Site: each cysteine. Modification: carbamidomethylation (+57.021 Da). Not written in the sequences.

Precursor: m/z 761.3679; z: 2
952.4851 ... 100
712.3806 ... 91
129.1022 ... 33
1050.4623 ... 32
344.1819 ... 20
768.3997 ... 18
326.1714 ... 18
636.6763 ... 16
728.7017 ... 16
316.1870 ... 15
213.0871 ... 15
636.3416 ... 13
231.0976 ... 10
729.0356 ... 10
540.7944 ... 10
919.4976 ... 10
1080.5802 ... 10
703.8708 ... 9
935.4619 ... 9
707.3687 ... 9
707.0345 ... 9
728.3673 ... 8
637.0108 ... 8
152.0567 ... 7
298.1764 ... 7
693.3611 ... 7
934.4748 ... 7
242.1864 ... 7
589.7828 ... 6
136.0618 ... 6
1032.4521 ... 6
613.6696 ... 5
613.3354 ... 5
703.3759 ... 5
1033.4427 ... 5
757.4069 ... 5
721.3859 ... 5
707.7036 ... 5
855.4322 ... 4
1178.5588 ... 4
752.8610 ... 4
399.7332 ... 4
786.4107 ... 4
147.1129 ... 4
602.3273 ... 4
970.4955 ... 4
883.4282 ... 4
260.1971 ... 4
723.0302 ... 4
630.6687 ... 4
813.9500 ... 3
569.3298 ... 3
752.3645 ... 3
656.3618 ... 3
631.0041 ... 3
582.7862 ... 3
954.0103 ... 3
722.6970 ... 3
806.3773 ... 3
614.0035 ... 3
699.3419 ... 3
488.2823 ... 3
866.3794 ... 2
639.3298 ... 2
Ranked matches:
#1 [Acetyl]-STIKPSPS[Phospho]NNNLK (75%)
#2 [Acetyl]-STIKPS[Phospho]PSNNNLK (25%)
The peaks do not settle the modification site.
Marked peaks, assuming the first: y_1-H2O (129.1022), y_1 (147.1129), b_2-H2O (213.0871), b_2 (231.0976), y_2-H2O (242.1864), y_2 (260.1971), a_3 (316.1870), b_3-H2O (326.1714), b_3 (344.1819), y_4 (488.2823), y_10-H3PO4 2+ (540.7944), b_5 (569.3298), b_11-H3PO4 2+ (582.7862), y_10 2+ (589.7828), y_5 (602.3273), b_6-NH3 (639.3298), b_6 (656.3618), precursor-H3PO4 2+ (712.3806), precursor-H2O 2+ (752.3645), precursor-NH3 2+ (752.8610), y_7-H3PO4 (768.3997), y_8-H3PO4 (855.4322), y_7 (866.3794), y_9-H3PO4 (952.4851), y_9-H2O (1032.4521), y_9-NH3 (1033.4427), y_9 (1050.4623), y_10-H3PO4 (1080.5802), y_10 (1178.5588)

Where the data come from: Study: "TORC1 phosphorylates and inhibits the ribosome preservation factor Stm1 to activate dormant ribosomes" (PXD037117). Species listed for the study: Saccharomyces cerevisiae and Homo sapiens. Sample details: extract: phosphopeptides (Fe(III)-IMAC enrichment). The experiment used Orbitrap Fusion Lumos as its mass spectrometer.